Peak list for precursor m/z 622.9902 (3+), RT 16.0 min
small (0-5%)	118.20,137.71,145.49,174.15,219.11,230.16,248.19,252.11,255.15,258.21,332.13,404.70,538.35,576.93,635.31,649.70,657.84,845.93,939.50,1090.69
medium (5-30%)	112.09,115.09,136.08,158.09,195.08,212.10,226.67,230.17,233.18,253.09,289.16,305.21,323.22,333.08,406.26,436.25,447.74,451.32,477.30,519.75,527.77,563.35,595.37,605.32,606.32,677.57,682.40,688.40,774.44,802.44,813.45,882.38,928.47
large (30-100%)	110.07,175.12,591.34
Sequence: (tmtpro)-TANPNHDMSGSK(tmtpro) (prob. 99%)
Mods: a TMTpro tag on the N-terminus and a TMTpro tag on K12
Elemental formula: C65[13C]14H129N19[15N]4O26S
Explained intensity: 58%
Bond coverage: 11 of 11
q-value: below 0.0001
From protein: UPF0711 protein C18orf21 (C18orf21, Q32NC0)
Position in protein: 144-155
Species: Homo sapiens
What each peak is: Imm-H at 110.07; NP internal at 212.10; NH internal at 252.11; HD internal at 253.09; whole tag at 305.21; b1 at 406.26; y1 at 451.32; b2 at 477.30; b7 2+ at 527.77; y2 at 538.35; a3 at 563.35; b3 at 591.34; y3 at 595.37; y4 at 682.40; b4 at 688.40; a5 at 774.44; b5 at 802.44; y5 at 813.45; y6 at 928.47; b6 at 939.50

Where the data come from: Sampled organism(s): Homo sapiens. Sample details: strain: LNCaP; material: nuclear lysate. Proteolysis: trypsin. Spectra from Orbitrap Exploris 480, fragmentation method HCD.